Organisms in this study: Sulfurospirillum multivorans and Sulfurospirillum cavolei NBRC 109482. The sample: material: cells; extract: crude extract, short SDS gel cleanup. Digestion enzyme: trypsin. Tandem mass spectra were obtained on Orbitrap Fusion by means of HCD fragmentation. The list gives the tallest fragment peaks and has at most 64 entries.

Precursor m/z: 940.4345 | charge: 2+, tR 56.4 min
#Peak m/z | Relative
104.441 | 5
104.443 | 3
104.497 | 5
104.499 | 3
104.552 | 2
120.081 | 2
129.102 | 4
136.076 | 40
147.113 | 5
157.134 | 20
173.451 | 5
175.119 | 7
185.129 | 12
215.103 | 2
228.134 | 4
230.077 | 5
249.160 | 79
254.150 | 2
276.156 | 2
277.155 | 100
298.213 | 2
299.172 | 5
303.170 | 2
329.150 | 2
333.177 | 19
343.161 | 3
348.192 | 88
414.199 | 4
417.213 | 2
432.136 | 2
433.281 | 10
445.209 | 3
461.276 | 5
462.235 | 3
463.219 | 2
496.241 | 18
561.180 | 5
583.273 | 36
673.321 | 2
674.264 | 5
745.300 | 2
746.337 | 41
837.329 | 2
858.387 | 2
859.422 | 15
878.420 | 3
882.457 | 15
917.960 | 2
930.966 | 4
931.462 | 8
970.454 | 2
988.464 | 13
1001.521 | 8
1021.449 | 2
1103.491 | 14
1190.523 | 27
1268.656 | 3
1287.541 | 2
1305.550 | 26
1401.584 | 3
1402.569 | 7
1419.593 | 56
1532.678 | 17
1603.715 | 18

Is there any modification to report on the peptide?
No modification to report.

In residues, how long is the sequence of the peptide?
The peptide is 16 residues long.

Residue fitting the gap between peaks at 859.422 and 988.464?
The match is glutamate (E): gap 129.042, residue mass 129.043.

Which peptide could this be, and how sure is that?
1) YLAINDSDEIYSYGEK (prob. 99%)

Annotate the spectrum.
147.113: y1
276.156: y2
333.177: y3
496.241: y4
583.273: y5
746.337: y6
859.422: y7
988.464: y8
1103.491: y9
1190.523: y10
1305.550: y11
1419.593: y12
1532.678: y13
1603.715: y14
277.155: b2
348.192: b3
461.276: b4
1021.449: b9
129.102: y1-H2O
970.454: y8-H2O
1287.541: y11-H2O
1401.584: y12-H2O
1402.569: y12-NH3
673.321: b6-NH3
249.160: a2
433.281: a4
157.134: internal-LA-CO
185.129: internal-LA
228.134: internal-IN
230.077: internal-ND
298.213: internal-LAI
299.172: internal-AIN
343.161: internal-IND
414.199: internal-AIND
432.136: internal-NDSD
136.076: immonium Y

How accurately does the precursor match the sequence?
m/z calculated: 940.4334. Resulting error: +1.1 ppm.